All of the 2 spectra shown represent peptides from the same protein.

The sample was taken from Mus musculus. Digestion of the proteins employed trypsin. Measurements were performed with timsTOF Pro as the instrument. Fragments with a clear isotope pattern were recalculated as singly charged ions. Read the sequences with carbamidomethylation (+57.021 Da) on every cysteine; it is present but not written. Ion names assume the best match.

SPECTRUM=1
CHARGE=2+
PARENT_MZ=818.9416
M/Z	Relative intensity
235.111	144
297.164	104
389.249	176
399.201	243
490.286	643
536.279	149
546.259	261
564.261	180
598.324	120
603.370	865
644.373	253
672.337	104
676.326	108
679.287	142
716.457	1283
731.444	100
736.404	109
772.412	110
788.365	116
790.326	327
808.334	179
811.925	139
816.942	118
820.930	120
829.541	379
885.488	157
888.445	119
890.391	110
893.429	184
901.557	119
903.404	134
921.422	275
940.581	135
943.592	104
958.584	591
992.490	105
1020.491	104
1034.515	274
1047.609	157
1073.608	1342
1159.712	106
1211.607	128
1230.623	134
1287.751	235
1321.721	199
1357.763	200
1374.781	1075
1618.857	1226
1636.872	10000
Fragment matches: 490.286 y4; 603.370 y5; 716.457 y6; 829.541 y7; 958.584 y8; 1073.608 y9; 1287.751 y10; 644.373 y10++; 1374.781 y11; 564.261 b4; 679.287 b5; 808.334 b6; 921.422 b7; 1034.515 b8; 940.581 y8-H2O; 1357.763 y11-NH3; 736.404 y12-H2O++; 546.259 b4-H2O; 790.326 b6-H2O; 903.404 b7-H2O; 1230.623 b10-H2O; 235.111 a2; 893.429 a7; 1636.872 parent
Possible sequences:
1. FDSK[+86.0368]DEILLTLEK (strong, 90%)

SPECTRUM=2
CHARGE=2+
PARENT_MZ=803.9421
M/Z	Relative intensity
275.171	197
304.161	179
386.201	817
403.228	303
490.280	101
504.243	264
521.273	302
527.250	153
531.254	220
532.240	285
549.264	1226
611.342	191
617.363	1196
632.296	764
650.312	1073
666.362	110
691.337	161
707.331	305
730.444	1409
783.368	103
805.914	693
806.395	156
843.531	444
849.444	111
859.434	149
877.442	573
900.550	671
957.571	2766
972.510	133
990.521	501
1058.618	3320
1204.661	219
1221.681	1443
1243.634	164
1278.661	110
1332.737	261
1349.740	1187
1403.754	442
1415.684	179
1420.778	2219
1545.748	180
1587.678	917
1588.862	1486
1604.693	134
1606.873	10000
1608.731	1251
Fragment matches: 304.161 y2; 403.228 y3; 617.363 y4; 730.444 y5; 843.531 y6; 900.550 y7; 957.571 y8; 1058.618 y9; 1221.681 y10; 611.342 y10++; 1349.740 y11; 1420.778 y12; 386.201 b4; 549.264 b5; 650.312 b6; 707.331 b7; 877.442 b9; 990.521 b10; 1204.661 b11; 666.362 y11-H2O++; 1403.754 y12-NH3; 531.254 b5-H2O; 532.240 b5-NH3; 632.296 b6-H2O; 859.434 b9-H2O; 972.510 b10-H2O; 521.273 a5; 849.444 a9; 1606.873 parent
Possible sequences:
1. SVAQYTGGIIK[+86.0368]VER (strong, 90%)

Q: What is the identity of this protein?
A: Mitochondrial-processing peptidase subunit alpha (Pmpca, Q9DC61).

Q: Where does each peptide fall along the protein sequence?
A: FDSKDEILLTLEK (122-134), SVAQYTGGIIKVER (288-301).

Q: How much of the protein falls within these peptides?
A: Residue count: 27 covered of 524 total (5%).